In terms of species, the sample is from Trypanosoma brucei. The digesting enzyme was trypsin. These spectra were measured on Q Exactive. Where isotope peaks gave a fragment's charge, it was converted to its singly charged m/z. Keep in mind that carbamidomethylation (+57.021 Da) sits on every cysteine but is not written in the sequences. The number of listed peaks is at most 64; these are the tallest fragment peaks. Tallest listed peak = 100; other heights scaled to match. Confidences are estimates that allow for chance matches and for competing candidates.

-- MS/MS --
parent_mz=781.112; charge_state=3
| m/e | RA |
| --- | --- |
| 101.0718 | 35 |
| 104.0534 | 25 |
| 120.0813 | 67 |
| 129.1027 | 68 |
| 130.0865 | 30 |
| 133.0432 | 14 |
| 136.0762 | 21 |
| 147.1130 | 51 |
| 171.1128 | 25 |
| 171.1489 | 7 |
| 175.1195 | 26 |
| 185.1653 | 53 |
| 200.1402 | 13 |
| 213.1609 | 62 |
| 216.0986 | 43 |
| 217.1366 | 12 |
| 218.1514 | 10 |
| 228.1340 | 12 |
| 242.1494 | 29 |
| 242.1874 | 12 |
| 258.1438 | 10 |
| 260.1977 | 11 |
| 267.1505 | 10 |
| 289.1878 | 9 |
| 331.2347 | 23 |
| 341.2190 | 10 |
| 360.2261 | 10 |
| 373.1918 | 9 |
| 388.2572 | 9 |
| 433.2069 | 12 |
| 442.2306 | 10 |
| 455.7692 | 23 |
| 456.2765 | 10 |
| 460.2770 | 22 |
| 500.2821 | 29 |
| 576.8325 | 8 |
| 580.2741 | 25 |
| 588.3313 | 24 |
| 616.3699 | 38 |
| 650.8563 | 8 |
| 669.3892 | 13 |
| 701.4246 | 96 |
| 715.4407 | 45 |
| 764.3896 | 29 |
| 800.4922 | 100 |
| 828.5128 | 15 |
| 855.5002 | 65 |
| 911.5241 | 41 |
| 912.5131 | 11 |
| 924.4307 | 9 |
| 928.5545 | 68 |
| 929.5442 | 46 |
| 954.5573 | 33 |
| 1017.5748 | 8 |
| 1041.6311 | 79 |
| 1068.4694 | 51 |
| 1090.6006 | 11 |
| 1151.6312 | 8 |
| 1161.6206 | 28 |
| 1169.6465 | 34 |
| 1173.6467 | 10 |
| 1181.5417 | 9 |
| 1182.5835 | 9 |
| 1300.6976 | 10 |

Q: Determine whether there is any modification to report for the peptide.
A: No reportable modification.

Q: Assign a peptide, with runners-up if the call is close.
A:
- LKVDQLSAVSQMIQVIQEAIK [very high]

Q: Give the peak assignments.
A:
| m/z | ion |
|---|---|
| 147.1130 | y(1) |
| 260.1977 | y(2) |
| 331.2347 | y(3) |
| 460.2770 | y(4) |
| 588.3313 | y(5) |
| 701.4246 | y(6) |
| 800.4922 | y(7) |
| 928.5545 | y(8) |
| 1041.6311 | y(9) |
| 242.1874 | b(2) |
| 456.2765 | b(4) |
| 855.5002 | b(8) |
| 954.5573 | b(9) |
| 1169.6465 | b(11) |
| 1300.6976 | b(12) |
| 650.8563 | b(12)++ |
| 129.1027 | y(1)-H2O |
| 130.0865 | y(1)-NH3 |
| 911.5241 | y(8)-NH3 |
| 455.7692 | y(8)-H2O++ |
| 1151.6312 | b(11)-H2O |
| 171.1128 | internal AV |
| 185.1653 | internal VI-CO |
| 200.1402 | internal QV-CO |
| 213.1609 | internal VI |
| 216.0986 | internal SQ |
| 228.1340 | internal QV |
| 242.1494 | internal QL |
| 258.1438 | internal SAV |
| 341.2190 | internal IQV |
| 373.1918 | internal QMI |
| 442.2306 | internal IQEA |
| 101.0718 | imm(Q) |
| 104.0534 | imm(M) |

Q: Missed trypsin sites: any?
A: 1 left uncut: after K2.

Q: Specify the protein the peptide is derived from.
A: Cytoplasmic dynein 2 heavy chain 1 (Tb04.5D20.720, D6XEZ2), residues 1705 to 1725 (shared; other genes: 1).

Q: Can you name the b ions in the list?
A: b2, b4, b8, b9, b11 and b12.